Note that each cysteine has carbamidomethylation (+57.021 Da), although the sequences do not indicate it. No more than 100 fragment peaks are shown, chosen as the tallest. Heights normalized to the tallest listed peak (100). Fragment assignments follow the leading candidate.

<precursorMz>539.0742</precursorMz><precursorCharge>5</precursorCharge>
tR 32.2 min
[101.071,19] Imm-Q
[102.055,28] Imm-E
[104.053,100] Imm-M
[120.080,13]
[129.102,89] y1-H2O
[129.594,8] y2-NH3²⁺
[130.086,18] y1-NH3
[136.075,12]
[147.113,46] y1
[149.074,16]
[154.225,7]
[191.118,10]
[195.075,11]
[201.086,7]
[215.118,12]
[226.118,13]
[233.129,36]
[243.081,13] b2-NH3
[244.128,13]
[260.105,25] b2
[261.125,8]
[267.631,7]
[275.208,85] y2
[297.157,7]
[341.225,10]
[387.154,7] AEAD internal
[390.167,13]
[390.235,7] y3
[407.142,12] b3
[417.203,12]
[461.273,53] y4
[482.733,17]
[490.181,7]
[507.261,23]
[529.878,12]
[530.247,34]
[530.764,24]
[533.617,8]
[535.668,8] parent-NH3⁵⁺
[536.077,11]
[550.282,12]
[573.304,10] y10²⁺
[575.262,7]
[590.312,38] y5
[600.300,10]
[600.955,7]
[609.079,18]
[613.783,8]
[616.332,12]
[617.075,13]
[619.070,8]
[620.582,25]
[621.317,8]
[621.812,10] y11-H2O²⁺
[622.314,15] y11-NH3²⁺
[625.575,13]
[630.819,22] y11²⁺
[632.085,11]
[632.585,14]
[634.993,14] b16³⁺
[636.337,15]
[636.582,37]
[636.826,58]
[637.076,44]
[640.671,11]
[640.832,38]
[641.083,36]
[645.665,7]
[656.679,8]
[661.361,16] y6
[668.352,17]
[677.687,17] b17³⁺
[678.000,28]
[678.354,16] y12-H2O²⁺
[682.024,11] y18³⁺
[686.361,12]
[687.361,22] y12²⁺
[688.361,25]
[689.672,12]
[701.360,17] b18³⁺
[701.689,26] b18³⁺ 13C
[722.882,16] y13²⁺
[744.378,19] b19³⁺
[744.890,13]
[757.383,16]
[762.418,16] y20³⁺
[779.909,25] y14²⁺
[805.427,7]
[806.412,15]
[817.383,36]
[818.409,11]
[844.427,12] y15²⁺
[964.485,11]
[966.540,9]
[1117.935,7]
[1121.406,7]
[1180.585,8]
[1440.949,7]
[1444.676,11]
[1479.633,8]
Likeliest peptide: MQM(+15.99)LKLDKENALDRAEQAEADKK, 0.50 or MQM(+15.99)LKLDKENAIDRAEQAEADKK, 0.50
Observed mass: 2690.335 Da

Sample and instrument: Sampled organism(s): Homo sapiens. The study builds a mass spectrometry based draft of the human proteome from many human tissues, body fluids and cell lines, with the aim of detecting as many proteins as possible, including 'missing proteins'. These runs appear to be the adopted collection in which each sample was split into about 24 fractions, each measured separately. For digestion, trypsin was used. The method of fragmentation was HCD.